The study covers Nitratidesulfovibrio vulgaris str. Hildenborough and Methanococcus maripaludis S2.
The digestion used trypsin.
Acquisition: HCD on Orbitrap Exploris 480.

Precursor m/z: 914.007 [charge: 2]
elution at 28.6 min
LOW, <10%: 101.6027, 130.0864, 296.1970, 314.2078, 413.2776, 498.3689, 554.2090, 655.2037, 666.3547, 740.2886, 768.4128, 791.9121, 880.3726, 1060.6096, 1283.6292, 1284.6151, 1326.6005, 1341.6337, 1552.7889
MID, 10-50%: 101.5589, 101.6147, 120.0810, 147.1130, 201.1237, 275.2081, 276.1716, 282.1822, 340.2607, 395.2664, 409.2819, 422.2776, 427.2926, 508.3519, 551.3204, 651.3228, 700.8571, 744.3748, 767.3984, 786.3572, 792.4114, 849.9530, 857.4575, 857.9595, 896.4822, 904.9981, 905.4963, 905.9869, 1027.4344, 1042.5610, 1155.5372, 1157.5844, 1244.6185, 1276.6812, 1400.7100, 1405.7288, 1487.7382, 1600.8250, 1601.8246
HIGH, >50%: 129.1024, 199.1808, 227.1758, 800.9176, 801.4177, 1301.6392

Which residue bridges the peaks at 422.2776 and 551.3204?
A residue mass of 129.0426, that of glutamate (E), matches the observed gap of 129.0428.

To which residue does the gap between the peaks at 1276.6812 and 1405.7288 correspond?
The spacing comes out at 129.0476. That corresponds to glutamate (E), residue mass 129.0426.

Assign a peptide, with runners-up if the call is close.
  LLLSVGSDKFTDEFKK (99%)

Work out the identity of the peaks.
m/z 227.1758: b2
m/z 1301.6392: y11
m/z 801.4177: y14²⁺+i
m/z 129.1024: y1-H2O
m/z 800.9176: y14²⁺
m/z 199.1808: a2
m/z 744.3748: y13²⁺
m/z 905.4963: precursor-H2O²⁺+i
m/z 1487.7382: y13
m/z 409.2819: b4-H2O
m/z 1400.7100: y12
m/z 551.3204: y4
m/z 904.9981: precursor-H2O²⁺
m/z 1042.5610: y8
m/z 857.9595: y15²⁺+i
m/z 275.2081: y2
m/z 340.2607: b3
m/z 427.2926: b4
m/z 1244.6185: y10
m/z 422.2776: y3
m/z 1276.6812: b12
m/z 147.1130: y1
m/z 857.4575: y15²⁺
m/z 1157.5844: y9
m/z 700.8571: y12²⁺
m/z 1601.8246: y14+i
m/z 767.3984: y6
m/z 1600.8250: y14
m/z 508.3519: b5-H2O
m/z 792.4114: y14-H2O²⁺+i
m/z 120.0810: Imm-F
m/z 201.1237: internal LS
m/z 1405.7288: b13
m/z 651.3228: y11²⁺
m/z 276.1716: internal KF
m/z 1552.7889: b14
m/z 413.2776: internal LLSV
m/z 1283.6292: y11-H2O
m/z 130.0864: y1-NH3
m/z 296.1970: internal LLS-H2O
m/z 791.9121: y14-H2O²⁺
m/z 1060.6096: b10
m/z 1284.6151: y11-NH3
m/z 314.2078: internal LLS

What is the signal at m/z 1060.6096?
The peak at m/z 1060.6096 belongs to b10, i.e. the first 10 residues (LLLSVGSDKF), charge 1+.

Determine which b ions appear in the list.
b2, b3, b4, b10, b12, b13 and b14.

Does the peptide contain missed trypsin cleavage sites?
The sequence shows 2: after K9 and K15.